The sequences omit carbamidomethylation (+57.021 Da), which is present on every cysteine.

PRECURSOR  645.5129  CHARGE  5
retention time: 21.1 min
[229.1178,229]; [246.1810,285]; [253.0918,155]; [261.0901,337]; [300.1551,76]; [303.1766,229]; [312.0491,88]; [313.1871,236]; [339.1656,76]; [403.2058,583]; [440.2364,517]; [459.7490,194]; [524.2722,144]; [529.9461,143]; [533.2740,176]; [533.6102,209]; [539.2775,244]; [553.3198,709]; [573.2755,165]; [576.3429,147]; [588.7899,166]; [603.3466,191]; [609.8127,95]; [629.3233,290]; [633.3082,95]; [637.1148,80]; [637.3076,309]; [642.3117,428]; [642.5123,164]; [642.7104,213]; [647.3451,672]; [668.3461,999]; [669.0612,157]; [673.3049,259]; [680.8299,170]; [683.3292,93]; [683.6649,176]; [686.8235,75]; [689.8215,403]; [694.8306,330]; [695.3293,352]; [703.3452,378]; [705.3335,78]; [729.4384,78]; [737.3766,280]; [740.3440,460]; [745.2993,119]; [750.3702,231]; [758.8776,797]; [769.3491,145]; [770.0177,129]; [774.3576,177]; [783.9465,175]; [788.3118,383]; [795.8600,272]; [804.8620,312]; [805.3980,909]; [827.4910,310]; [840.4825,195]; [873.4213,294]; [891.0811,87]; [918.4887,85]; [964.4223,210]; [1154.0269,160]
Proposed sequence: [+43.0058]-SAAREDDSIRPFKVETSDEEIHDLHQR
Confidence in the match: almost certain
Modified residues: carbamylation on the N-terminus
Monoisotopic mass: 3222.5290 Da
Precursor error: -0.3 ppm
Bond coverage: 14 of 26
Protein's organism: Homo sapiens
Residues whose order the peaks leave open: S1-D7, S8-F12, S17-D18, Q26-R27
Peak identities:
* 229.1178 = internal VE
* 253.0918 = internal HD
* 303.1766 = y(2)
* 403.2058 = y(6) 2+
* 440.2364 = y(3)
* 459.7490 = y(7) 2+
* 524.2722 = y(8) 2+
* 539.2775 = b(14) 3+
* 553.3198 = y(4)
* 588.7899 = y(9) 2+
* 668.3461 = y(5)
* 683.3292 = b(18) 3+
* 683.6649 = b(18) 3+ isotope
* 689.8215 = y(11) 2+
* 694.8306 = b(12) 2+
* 695.3293 = b(12) 2+ isotope
* 740.3440 = y(12) 2+
* 750.3702 = b(13)-NH3 2+
* 758.8776 = b(13) 2+
* 769.3491 = b(20) 3+
* 788.3118 = b(7)
* 795.8600 = y(13)-H2O 2+
* 804.8620 = y(13) 2+
* 805.3980 = y(6)
* 891.0811 = b(23) 3+
* 918.4887 = y(7)

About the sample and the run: Biological source: Homo sapiens. Sample details: material: lung tissue; clinical group: lung squamous cell carcinoma tumor; method: label-free LC-MS/MS, Q Exactive, basic reversed-phase fractionation; fraction: bRPLC fraction 05. Proteolysis was carried out with trypsin. The fragmentation method was HCD.